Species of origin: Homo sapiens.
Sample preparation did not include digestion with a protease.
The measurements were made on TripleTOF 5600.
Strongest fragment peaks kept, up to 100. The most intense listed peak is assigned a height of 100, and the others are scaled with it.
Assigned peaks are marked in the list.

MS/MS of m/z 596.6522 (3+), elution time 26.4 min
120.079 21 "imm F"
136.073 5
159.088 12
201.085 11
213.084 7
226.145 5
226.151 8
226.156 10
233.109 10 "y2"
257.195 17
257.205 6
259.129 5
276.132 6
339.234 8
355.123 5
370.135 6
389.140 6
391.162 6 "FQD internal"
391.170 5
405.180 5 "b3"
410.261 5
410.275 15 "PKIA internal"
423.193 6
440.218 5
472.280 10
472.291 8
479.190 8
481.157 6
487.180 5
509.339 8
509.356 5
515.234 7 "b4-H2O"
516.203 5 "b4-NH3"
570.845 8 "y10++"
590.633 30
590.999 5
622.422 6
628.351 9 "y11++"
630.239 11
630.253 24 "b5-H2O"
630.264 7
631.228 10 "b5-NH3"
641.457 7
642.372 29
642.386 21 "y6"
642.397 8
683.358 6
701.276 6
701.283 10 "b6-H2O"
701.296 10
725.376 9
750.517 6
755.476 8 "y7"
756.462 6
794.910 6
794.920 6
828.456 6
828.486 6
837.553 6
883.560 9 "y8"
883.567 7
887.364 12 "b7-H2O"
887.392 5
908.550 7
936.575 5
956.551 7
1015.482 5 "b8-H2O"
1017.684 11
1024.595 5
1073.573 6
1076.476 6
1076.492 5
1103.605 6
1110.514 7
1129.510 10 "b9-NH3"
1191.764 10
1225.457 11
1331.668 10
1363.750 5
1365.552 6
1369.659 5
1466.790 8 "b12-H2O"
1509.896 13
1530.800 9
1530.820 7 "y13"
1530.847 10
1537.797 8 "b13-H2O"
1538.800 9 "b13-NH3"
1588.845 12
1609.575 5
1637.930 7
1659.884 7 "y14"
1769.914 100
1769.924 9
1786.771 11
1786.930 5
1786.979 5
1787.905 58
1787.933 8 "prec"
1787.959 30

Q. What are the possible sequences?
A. QEFQDAWKLPKIAVD (firm)

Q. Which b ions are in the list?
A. b3.

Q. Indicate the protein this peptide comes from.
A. NADPH oxidase 2 (CYBB, P04839), residues 374 to 388.

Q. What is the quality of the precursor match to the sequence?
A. Calculated m/z: 596.6491; error: +5.2 ppm.

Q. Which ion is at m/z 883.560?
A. m/z 883.560: y8, the last 8 residues (KLPKIAVD), charge 1+.